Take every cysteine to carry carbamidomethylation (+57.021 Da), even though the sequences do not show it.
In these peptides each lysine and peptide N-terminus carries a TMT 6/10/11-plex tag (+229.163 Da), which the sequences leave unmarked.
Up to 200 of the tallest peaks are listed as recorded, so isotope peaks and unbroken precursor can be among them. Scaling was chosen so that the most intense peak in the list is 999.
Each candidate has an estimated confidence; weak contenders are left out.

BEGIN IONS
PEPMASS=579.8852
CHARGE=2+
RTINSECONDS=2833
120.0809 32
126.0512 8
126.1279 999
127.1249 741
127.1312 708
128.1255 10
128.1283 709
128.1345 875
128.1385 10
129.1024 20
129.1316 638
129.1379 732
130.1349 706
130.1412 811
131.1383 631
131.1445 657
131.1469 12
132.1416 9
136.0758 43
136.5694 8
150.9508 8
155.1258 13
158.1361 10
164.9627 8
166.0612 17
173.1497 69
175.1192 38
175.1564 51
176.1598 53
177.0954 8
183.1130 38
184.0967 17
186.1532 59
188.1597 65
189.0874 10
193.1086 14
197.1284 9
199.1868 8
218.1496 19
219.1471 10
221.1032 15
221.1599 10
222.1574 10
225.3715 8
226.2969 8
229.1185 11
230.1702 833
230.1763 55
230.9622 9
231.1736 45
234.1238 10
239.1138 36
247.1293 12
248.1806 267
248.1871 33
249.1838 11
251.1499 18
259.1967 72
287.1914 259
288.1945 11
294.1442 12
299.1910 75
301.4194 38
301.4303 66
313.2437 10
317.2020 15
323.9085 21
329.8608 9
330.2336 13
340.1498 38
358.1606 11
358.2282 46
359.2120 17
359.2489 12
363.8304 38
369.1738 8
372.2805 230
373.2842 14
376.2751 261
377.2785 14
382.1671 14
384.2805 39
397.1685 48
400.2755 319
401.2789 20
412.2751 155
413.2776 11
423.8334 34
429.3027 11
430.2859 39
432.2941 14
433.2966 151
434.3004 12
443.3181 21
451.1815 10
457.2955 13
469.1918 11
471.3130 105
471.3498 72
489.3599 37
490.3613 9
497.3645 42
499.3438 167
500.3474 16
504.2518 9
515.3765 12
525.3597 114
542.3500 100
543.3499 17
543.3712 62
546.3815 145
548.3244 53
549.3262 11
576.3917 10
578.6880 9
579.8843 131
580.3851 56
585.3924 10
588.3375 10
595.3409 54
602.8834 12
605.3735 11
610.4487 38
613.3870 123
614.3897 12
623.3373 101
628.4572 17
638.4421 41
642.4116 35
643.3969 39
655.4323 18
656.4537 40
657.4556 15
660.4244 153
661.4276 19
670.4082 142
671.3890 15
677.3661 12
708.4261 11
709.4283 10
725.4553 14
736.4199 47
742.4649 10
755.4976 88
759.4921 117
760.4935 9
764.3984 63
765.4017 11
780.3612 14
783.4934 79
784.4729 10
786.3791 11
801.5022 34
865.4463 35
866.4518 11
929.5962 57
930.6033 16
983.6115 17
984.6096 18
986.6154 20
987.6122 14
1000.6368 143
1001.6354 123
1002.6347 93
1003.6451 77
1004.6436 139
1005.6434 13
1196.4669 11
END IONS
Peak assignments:
  126.13 reporter ion
  128.13 reporter ion
  230.17 cleaved tag
  130.14 reporter ion
  127.12 reporter ion
  129.14 reporter ion
  128.13 reporter ion
  127.13 reporter ion
  130.13 reporter ion
  131.14 reporter ion
  129.13 reporter ion
  131.14 reporter ion
  400.28 b2
  376.28 y1
  287.19 b1
  372.28 a2
  499.34 b3
  660.42 y4
  546.38 y3
  670.41 b5
  579.88 precursor++
  613.39 b4
  759.49 y5
  755.50 a6
  783.49 b6
  471.35 a3
  259.20 a1
  580.39 precursor++ iso1
  231.17 cleaved tag iso1
  643.40 y4-NH3
  489.36 y2
  642.41 y4-H2O
  401.28 b2 iso1
  661.43 y4 iso1
  500.35 b3 iso1
  373.28 a2 iso1
  377.28 y1 iso1
  131.15 reporter ion
  614.39 b4 iso1
  359.25 y1-NH3
  288.19 b1 iso1
  585.39 a4
  742.46 y5-NH3
  128.14 reporter ion
  128.13 reporter ion
  490.36 y2 iso1
  760.49 y5 iso1
  132.14 reporter ion iso1
Putative peptide: GLVNGLK (0.99)
Chemical formula: C47[13C]8H97N11[15N]2O13
Calculated monoisotopic mass: 1157.7538 Da
Share of listed intensity explained: 74%
Bond coverage: 6 of 6
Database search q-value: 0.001
From protein: Microtubule-associated protein 1A (Map1a, Q9QYR6)
Residues: 2642-2648
Protein's organism: Mus musculus
Neutral mass: 1157.756 Da
Order taken from the database: none

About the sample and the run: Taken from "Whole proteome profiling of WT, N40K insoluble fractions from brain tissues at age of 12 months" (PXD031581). The sample comes from Mus musculus. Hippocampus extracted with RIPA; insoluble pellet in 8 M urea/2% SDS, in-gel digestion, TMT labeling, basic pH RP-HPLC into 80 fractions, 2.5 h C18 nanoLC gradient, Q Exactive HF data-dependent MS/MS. Sample details: run type: fraction series; material: hippocampus; time: 12 months of age; extract: RIPA-insoluble fraction (8 M urea, 2% SDS); tmt mix: wild type and N40K transgenic; fraction: 29. Digested with trypsin. Instrument: Q Exactive HF (fragmentation by HCD).